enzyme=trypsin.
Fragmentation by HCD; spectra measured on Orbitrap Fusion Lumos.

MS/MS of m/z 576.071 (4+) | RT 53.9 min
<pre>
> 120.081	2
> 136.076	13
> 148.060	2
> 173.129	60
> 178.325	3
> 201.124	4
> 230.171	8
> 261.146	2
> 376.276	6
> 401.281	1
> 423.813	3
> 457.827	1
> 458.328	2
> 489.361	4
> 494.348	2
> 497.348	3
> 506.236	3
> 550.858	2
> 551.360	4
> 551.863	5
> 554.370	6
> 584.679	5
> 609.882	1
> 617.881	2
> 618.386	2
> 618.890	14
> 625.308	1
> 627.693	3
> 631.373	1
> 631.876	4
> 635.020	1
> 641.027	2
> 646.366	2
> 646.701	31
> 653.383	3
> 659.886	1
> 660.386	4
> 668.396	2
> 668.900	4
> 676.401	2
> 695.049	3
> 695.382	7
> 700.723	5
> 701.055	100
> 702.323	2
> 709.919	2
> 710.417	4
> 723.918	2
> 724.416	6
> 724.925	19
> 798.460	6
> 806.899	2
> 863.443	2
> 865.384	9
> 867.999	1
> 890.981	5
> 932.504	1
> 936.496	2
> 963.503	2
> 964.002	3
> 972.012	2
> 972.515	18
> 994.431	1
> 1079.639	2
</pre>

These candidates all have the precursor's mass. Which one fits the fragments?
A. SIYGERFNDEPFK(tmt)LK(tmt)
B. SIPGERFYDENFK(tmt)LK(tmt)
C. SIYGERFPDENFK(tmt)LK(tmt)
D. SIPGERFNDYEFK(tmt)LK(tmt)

SIYGERFPDENFK(tmt)LK(tmt) (C). Ion matches (b and y): 12 for A, 10 for B, 15 for C and 7 for D.

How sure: confident
Marked peaks: 120.08 Imm-F; 136.08 Imm-Y; 173.13 a2; 201.12 b2; 230.17 intact tag; 376.28 y1; 423.81 y3++; 489.36 y2; 497.35 y4++; 506.24 int(YGER); 554.37 y5++; 584.68 y10+++; 609.88 y6-H2O++; 618.89 y6++; 627.69 y11+++; 646.70 y12+++; 676.40 y7++; 701.06 y13+++; 724.93 y8++; 798.46 y9++; 868.00 y10-NH3++; 963.50 b14++; 964.00 b14++ 13C